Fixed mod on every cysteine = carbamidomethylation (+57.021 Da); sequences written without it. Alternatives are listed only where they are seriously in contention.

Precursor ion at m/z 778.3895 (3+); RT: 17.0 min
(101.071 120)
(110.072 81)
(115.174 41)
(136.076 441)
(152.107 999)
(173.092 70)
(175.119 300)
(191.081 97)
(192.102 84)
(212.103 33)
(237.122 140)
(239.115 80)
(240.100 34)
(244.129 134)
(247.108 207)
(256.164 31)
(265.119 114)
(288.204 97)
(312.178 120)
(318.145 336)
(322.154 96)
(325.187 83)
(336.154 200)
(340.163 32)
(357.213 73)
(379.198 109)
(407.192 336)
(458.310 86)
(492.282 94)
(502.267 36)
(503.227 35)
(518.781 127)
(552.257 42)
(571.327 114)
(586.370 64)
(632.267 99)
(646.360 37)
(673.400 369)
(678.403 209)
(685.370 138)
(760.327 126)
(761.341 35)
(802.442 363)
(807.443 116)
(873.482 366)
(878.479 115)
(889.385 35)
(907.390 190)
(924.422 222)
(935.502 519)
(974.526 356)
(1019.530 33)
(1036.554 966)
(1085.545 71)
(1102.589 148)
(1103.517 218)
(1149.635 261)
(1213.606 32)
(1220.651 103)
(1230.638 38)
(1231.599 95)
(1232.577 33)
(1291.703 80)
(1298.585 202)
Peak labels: y1 +R 175.119, y2 +I 288.204, y4 +AV 458.310, y5 +Q 586.370, y6 +S 673.400, y7 +E 802.442, y8 +A 873.482, y9 +T 974.526, y10 +Q 1102.589, y11 +Q 1230.638, y18^2+ 1085.545, b2 +YT 265.119, b4 +TH 503.227, b5 +E 632.267, b6 +Q 760.327, b7 +F 907.390, b8 +K[Crotonyl] 1103.517, b8^2+ 552.257, y11-17 1213.606, b2-18 247.108, b7-18 889.385, a2 237.122, TTH-18 internal 322.154, TTH internal 340.163, Imm-Q 101.071, Imm-H 110.072, Imm-Y 136.076
Assignment: YTTHEQFK[Crotonyl]QQTAESQAVIR (very high, 99%)
PTMs: crotonylation on K8; Molecular formula: C102H157N29O34; Calculated monoisotopic mass: 2332.1448 Da; Error: +0.8 ppm; Explained intensity: 40%; Backbone bonds with an ion: 16 of 18; Observed mass: 2332.147 Da

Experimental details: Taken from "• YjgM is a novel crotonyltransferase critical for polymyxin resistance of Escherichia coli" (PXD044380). The sample was obtained from Escherichia coli. Recorded for this sample: material: whole-cell protein; genotype: wild type; extract: crotonyl-lysine peptide enrichment. Protease: trypsin. Tandem mass spectra were obtained on Q Exactive by means of HCD fragmentation.